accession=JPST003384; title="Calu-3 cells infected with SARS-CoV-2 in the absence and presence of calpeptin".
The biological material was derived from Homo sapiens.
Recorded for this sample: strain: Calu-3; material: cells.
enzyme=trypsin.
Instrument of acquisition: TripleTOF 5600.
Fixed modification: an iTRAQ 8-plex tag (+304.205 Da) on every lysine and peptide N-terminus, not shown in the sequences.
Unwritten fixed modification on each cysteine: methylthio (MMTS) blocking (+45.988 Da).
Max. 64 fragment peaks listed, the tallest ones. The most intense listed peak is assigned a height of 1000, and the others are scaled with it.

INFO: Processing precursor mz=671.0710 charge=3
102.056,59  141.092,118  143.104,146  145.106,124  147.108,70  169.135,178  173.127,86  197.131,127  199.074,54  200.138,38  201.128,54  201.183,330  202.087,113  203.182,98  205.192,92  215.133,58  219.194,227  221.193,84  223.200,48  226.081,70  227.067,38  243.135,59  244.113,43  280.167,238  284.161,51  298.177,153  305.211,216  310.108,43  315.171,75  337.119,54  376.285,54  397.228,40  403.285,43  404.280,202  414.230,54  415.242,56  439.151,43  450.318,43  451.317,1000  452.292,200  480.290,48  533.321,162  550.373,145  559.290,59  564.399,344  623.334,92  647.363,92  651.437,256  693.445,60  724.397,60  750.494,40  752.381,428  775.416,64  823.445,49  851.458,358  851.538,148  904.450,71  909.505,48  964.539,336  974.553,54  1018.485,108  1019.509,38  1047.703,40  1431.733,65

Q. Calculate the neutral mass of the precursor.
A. 2010.191 Da = 3 × (m/z − 1.00728).

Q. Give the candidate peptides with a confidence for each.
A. FGNEVIPVTVTVK
Reliability: 99%

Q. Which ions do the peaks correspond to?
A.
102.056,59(?)  141.092,118(?)  143.104,146(?)  145.106,124(?)  147.108,70(?)  169.135,178(?)  173.127,86(?)  197.131,127(?)  199.074,54(?)  200.138,38(?)  201.128,54(?)  201.183,330(?)  202.087,113(?)  203.182,98(?)  205.192,92(?)  215.133,58(?)  219.194,227(?)  221.193,84(?)  223.200,48(?)  226.081,70(?)  227.067,38(?)  243.135,59(?)  244.113,43(?)  280.167,238(?)  284.161,51(?)  298.177,153(int PVT)  305.211,216(tag ion)  310.108,43(?)  315.171,75(?)  337.119,54(?)  376.285,54(?)  397.228,40(?)  403.285,43(?)  404.280,202(?)  414.230,54(?)  415.242,56(?)  439.151,43(?)  450.318,43(?)  451.317,1000(y1)  452.292,200(?)  480.290,48(?)  533.321,162(?)  550.373,145(y2)  559.290,59(?)  564.399,344(?)  623.334,92(b3)  647.363,92(?)  651.437,256(y3)  693.445,60(?)  724.397,60(?)  750.494,40(y4)  752.381,428(b4)  775.416,64(?)  823.445,49(?)  851.458,358(b5)  851.538,148(y5)  904.450,71(?)  909.505,48(?)  964.539,336(b6)  974.553,54(?)  1018.485,108(?)  1019.509,38(?)  1047.703,40(?)  1431.733,65(?)